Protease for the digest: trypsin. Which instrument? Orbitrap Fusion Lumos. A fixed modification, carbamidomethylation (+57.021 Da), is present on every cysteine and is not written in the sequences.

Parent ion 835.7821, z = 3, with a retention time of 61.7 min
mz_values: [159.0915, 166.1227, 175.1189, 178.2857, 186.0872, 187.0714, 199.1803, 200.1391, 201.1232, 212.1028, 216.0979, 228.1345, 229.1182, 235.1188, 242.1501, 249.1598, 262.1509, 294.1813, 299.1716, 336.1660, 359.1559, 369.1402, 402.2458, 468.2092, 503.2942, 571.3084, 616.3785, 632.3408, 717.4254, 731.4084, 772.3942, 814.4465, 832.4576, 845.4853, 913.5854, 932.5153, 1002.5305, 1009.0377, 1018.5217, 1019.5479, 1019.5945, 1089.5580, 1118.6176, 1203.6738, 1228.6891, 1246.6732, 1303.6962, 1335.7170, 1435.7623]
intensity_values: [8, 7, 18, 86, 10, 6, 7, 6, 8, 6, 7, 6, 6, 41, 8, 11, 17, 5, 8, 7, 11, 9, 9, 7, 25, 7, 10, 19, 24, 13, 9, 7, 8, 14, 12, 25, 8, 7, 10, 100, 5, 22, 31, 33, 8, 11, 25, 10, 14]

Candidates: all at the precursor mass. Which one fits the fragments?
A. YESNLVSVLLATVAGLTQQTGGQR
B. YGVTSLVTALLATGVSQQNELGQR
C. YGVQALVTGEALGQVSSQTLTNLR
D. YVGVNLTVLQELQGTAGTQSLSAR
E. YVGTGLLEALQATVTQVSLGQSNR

C.

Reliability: high, 99%
Peak labels: 175.1189 -> y1, 186.0872 -> GQ internal, 187.0714 -> GE internal, 200.1391 -> VQ-CO internal, 201.1232 -> VT internal, 216.0979 -> SQ internal, 228.1345 -> VQ internal, 242.1501 -> ALG internal, 299.1716 -> VQA internal, 359.1559 -> TGEA internal, 402.2458 -> y3, 503.2942 -> y4, 616.3785 -> y5, 632.3408 -> b6, 717.4254 -> y6, 731.4084 -> b7, 814.4465 -> b8-H2O, 832.4576 -> b8, 845.4853 -> y7, 932.5153 -> y8, 1002.5305 -> y9-NH3, 1018.5217 -> b10, 1019.5479 -> y9, 1089.5580 -> b11, 1118.6176 -> y10, 1246.6732 -> y11, 1303.6962 -> y12